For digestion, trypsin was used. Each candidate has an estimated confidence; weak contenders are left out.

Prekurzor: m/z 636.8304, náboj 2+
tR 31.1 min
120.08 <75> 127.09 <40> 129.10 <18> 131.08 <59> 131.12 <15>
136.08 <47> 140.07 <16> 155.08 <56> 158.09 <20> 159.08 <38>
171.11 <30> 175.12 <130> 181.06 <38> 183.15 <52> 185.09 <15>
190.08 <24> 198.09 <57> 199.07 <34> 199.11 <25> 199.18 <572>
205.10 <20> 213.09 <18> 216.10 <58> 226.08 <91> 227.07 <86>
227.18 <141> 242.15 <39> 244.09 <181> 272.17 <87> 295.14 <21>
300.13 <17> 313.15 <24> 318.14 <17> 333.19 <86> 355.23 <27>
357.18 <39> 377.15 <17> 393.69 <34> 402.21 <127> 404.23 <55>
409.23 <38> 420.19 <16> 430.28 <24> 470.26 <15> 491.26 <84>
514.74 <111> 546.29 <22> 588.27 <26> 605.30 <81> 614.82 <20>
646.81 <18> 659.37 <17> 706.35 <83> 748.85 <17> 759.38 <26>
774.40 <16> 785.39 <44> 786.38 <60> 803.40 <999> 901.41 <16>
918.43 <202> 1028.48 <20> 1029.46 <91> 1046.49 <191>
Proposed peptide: LIQDPTNSAGTR 99%
Mods: none
Molecular formula: C52H89N17O20
Bond coverage: 9 of 11
Protein match: AP-1 complex subunit gamma (PTSG_10511, F2UPV6)
Position in protein: 441-452
Protein's organism: Salpingoeca rosetta
Measured neutral mass: 1271.646 Da
Order taken from the database: G10-T11
Ions assigned: int SA-28 131.08; y1-17 158.09; int SA 159.08; int PT-28 171.11; y1 175.12; int DP-28 185.09; int TN-18 198.09; int PT 199.11; a2 199.18; int DP 213.09; int TN 216.10; b2 227.18; int IQ 242.15; int QD 244.09; int PTN-18 295.14; int PTN 313.15; y3 333.19; b3 355.23; int IQD 357.18; y8-17(2+) 393.69; y8(2+) 402.21; y4 404.23; b4 470.26; y5 491.26; y10-18(2+) 514.74; y6-17 588.27; y6 605.30; y7 706.35; y8-18 785.39; y8-17 786.38; y8 803.40; y9-17 901.41; y9 918.43; y10-18 1028.48; y10-17 1029.46; y10 1046.49